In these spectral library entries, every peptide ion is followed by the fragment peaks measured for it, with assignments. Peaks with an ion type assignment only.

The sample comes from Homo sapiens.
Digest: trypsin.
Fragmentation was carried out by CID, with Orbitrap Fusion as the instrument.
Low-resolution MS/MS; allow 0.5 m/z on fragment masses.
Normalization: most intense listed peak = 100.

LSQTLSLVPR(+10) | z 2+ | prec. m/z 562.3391
282.16 24 y2+
381.22 16 y3+
525.16 11 b5-H2O+
543.20 23 b5+
553.33 100 prec-H2O++
581.30 33 y5+
743.38 13 b7+
795.44 8 y7+
824.40 11 b8-H2O+
842.44 23 b8+
Estimated confidence: 99%